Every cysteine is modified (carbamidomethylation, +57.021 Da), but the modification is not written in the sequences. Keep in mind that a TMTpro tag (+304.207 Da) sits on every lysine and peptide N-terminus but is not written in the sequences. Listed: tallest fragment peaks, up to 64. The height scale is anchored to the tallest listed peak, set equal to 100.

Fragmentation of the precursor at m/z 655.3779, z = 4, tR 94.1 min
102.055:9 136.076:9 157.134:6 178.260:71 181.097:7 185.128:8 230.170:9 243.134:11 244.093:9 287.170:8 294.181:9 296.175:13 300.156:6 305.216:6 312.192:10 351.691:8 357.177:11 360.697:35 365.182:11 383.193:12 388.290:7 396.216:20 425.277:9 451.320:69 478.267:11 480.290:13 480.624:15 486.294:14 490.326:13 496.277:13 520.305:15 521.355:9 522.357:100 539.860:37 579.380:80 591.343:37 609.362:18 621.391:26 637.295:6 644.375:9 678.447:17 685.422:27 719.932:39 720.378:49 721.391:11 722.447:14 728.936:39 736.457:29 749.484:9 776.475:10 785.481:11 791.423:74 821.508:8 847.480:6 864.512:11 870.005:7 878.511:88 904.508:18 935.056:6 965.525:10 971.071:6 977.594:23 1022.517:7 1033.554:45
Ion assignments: y1 at 451.32, y2 at 522.36, y4 at 736.46, y5 at 864.51, y6 at 977.59, b2 at 520.31, b3 at 591.34, b4 at 720.38, b5 at 791.42, b6 at 904.51, b7 at 1033.55, y5-17 at 847.48, internal-PTL-18 at 294.18, internal-PTL at 312.19, internal-LQD at 357.18, internal-PSPT at 383.19, internal-PTLI at 425.28, internal-PSPTL at 496.28, internal-PSPTLI at 609.36, E immonium at 102.06, cleaved tag at 305.22
Likeliest peptide: NTAEALEPSPTLILQDVAK (almost certain, 99%)
Formula: C104[13C]14H198N24[15N]4O37; Bonds covered: 11 of 18; Organism: Mus musculus; Precursor neutral mass: 2617.482 Da

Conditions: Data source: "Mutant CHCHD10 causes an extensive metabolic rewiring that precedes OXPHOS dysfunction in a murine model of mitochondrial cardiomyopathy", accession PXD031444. Taxonomy: Mus musculus. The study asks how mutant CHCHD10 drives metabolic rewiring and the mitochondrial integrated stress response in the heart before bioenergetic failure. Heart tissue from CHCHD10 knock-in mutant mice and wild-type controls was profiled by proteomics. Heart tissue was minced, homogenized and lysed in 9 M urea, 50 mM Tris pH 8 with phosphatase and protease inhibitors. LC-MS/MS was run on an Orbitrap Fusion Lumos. Sample details: material: heart. Peptides were produced with trypsin as the protease. Which instrument and fragmentation? Orbitrap Fusion Lumos and HCD.